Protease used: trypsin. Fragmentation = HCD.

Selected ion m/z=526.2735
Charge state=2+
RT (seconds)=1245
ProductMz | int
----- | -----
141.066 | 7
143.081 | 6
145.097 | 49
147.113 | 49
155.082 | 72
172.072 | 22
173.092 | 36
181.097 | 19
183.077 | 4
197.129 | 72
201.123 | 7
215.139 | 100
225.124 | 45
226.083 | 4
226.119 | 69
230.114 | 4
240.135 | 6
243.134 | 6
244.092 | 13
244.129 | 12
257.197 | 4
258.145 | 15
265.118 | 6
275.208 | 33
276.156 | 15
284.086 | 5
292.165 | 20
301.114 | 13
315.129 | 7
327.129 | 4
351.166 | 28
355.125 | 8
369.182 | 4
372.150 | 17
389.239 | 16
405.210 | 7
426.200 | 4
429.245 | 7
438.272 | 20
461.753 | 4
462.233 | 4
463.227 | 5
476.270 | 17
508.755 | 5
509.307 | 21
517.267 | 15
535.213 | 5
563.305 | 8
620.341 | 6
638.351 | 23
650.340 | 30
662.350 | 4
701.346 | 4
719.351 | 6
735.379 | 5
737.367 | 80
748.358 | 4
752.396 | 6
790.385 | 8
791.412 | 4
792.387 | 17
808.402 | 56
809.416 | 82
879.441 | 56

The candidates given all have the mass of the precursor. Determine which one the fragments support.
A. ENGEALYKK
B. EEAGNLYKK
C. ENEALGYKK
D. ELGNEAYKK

Select D (ELGNEAYKK). The b and y ions that match come to 6 for A, 4 for B, 5 for C and 10 for D.

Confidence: very strong
Ions assigned:
147.113: y1
215.139: a2
225.124: b2-H2O
243.134: b2
257.197: y2-H2O
275.208: y2
301.114: int(GNE)
315.129: int(NEA)
372.150: int(GNEA)
405.210: y7 2+
438.272: y3
461.753: y8 2+
509.307: y4
517.267: prec-H2O 2+
620.341: y5-H2O
638.351: y5
752.396: y6
791.412: y7-H2O
792.387: y7-NH3
809.416: y7